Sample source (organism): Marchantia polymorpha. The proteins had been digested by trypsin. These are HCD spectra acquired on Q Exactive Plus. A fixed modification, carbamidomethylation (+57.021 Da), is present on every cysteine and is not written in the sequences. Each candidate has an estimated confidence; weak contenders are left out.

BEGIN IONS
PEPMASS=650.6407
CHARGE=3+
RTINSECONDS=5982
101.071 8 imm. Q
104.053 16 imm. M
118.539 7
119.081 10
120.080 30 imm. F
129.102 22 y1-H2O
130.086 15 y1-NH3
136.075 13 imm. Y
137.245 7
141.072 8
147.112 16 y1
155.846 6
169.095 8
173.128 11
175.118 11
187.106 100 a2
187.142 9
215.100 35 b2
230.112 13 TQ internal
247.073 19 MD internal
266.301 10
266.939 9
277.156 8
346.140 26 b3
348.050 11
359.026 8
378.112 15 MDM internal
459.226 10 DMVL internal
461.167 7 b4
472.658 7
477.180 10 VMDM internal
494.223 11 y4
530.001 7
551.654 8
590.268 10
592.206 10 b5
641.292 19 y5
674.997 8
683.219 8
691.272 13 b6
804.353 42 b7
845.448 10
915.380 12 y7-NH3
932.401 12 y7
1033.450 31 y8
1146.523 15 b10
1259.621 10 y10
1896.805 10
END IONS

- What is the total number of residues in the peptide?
  The peptide has 16 residues.

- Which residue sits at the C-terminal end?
  Lysine, K.

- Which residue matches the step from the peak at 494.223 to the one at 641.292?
  The spacing of 147.069 matches phenylalanine (F), whose residue mass is 147.068.

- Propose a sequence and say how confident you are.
  DVMDMVLITQYFDTMK
Confidence in the match: very high, 99%

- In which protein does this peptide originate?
  Band 7 domain-containing protein (AXG93_2528s1050, A0A176WNL3), residues 230 to 245.

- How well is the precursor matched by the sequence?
  Since the calculated m/z is 650.6401, the error works out to +0.9 ppm.

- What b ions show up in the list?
  b2, b3, b4, b5, b6, b7 and b10.